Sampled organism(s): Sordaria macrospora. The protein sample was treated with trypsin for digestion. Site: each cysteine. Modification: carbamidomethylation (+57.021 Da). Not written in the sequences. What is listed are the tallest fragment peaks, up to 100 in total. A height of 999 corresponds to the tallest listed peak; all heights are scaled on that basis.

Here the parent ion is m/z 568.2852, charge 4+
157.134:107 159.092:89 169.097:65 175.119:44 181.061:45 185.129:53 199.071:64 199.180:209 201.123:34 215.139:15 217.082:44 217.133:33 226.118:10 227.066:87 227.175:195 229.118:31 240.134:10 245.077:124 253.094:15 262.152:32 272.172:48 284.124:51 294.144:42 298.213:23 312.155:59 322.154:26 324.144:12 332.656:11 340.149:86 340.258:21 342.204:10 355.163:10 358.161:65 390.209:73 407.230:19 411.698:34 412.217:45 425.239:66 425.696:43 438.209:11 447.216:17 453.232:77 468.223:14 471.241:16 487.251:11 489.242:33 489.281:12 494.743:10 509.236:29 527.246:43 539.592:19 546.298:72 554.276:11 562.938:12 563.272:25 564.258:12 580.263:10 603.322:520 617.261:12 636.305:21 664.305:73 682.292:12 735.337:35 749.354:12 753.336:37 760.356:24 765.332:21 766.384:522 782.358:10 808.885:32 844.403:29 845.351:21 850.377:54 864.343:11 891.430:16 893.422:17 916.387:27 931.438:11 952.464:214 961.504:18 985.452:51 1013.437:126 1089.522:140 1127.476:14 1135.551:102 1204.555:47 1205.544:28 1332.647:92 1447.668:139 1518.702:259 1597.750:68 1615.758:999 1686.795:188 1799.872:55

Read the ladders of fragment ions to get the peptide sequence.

The precursor has m/z 568.2852 and charge 4+, which gives a neutral mass of 2269.112 Da.

y ladder from the C-terminus, baseline water + proton = 19.018:
y1 175.119: +156.101 = R
y2 262.152: +87.033 = S
y3 390.209: +128.057 = Q
y4 489.281: +99.072 = V
y5 546.298: +57.017 = G
y6 603.322: +57.024 = G
y7 766.384: +163.062 = Y
y8 952.464: +186.080 = W
y9 1089.522: +137.058 = H
y10 1204.555: +115.033 = D
y11 1332.647: +128.092 = K
y12 1447.668: +115.021 = D
y13 1518.702: +71.034 = A
y14 1615.758: +97.056 = P
y15 1686.795: +71.037 = A
y16 1799.872: +113.077 = L/I
Intact peptide (MH+) less the final y ion: 470.25 = an unread stretch

b series from the N-terminal end, starting value H+ (1.007):
b2 245.077: +244.070 = a gap, perhaps D + E, or M(+15.99) + P
b3 358.161: +113.084 = L/I
b4 471.241: +113.080 = L/I

Combined: {244.070}LLLAPADKDHWYGGVQSR. These steps give only the mass of each gap. Any L could be I.

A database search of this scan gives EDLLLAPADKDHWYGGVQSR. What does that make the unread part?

- ED: calculated 244.070, observed 244.070
Its calculated mass is 2269.113 Da, and the precursor gives 2269.112.

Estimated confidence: 0.99
Peaks accounted for:
  157.134 int LA-28
  159.092 imm(W)
  169.097 int AP
  175.119 y1
  185.129 int LA
  199.180 int LL-28
  201.123 int DL-28
  217.082 a2
  227.066 b2-18
  227.175 int LL
  229.118 int DL
  240.134 int APA
  245.077 b2
  253.094 int DH
  262.152 y2
  284.124 int PAD
  298.213 int LLA
  324.144 int HW
  340.149 b3-18
  340.258 int LLL
  342.204 int DLL
  355.163 int APAD
  358.161 b3
  390.209 y3
  412.217 int PADK
  453.232 b4-18
  468.223 y8-17^2+
  471.241 b4
  489.281 y4
  527.246 int PADKD
  546.298 y5
  562.938 y15^3+
  603.322 y6
  664.305 int PADKDH
  749.354 y7-17
  766.384 y7
  891.430 b16^2+
  952.464 y8
  1089.522 y9
  1204.555 y10
  1332.647 y11
  1447.668 y12
  1518.702 y13
  1597.750 y14-18
  1615.758 y14
  1686.795 y15
  1799.872 y16